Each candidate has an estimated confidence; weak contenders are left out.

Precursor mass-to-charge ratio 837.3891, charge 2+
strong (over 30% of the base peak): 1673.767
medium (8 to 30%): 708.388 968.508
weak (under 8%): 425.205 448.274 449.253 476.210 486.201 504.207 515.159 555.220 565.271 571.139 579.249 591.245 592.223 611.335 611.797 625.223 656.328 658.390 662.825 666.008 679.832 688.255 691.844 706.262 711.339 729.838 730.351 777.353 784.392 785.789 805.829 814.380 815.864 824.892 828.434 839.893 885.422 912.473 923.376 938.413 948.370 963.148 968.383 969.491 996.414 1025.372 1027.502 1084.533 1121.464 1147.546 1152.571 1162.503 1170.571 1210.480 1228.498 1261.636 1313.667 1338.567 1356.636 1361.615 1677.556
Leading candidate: ESTWSDPYPYSK(+86.04)K (likely); ESTWSDPYPYSKK(+86.04) (long shot)
Same sequence; the site is what is uncertain.
Precursor neutral mass: 1672.764 Da
Explained peaks (first sequence):
448.274,y3
611.335,y4
708.388,y5
968.508,y7
1170.571,y9
1356.636,y10
504.207,b4
591.245,b5
706.262,b6
486.201,b4-H2O
688.255,b6-H2O
948.370,b8-H2O
476.210,a4
1673.767,parent

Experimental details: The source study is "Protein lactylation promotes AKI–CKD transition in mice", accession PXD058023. The biological source of the sample is Mus musculus. The sample: material: kidney. Protein cleavage by trypsin. Instrument for these spectra: timsTOF Pro. Fragment peaks have been charge-reduced to 1+ wherever their charge could be determined.